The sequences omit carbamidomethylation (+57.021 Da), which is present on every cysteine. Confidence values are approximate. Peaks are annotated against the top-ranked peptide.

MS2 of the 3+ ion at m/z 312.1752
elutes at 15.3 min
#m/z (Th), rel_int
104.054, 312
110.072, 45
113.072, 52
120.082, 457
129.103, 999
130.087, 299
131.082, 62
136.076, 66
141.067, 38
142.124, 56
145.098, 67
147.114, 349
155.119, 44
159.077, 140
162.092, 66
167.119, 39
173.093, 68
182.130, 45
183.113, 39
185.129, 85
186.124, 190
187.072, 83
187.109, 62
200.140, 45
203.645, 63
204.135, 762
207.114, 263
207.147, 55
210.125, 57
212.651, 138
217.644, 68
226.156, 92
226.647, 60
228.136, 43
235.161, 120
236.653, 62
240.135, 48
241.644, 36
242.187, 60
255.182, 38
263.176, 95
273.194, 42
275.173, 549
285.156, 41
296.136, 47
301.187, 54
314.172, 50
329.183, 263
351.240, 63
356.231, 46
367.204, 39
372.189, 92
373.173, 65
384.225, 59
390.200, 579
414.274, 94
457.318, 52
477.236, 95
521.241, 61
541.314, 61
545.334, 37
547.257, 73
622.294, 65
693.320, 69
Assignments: 147.114 (y1), 204.135 (y2), 275.173 (y3), 390.200 (y4), 521.241 (y5), 622.294 (y6), 693.320 (y7), 242.187 (b2), 414.274 (b4), 129.103 (y1-H2O), 130.087 (y1-NH3), 186.124 (y2-H2O), 187.109 (y2-NH3), 372.189 (y4-H2O), 373.173 (y4-NH3), 145.098 (internal AT-CO), 159.077 (internal DA-CO), 173.093 (internal AT), 187.072 (internal DA), 200.140 (internal KA), 301.187 (internal KAT), 104.054 (immonium M)
Call: LKATMDAGK (confidence 0.99)
Mods: none | Precursor mass error: +9.0 ppm | Matched intensity: 61% | Backbone bonds with an ion: 7 of 8 | Protein: Adenylate kinase 2, mitochondrial (AK2, P54819) | Residues: 64-72 | Organism: Homo sapiens

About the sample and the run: Material from Homo sapiens was analysed. Recorded for this sample: extract: whole proteome; method: triplex SILAC (light/medium/heavy), basic reversed-phase fractionation, Q Exactive; silac mix: light DMSO, medium lenalidomide 1 uM, heavy lenalidomide 10 uM; fraction: 15. The protease here was trypsin. Which fragmentation method? HCD.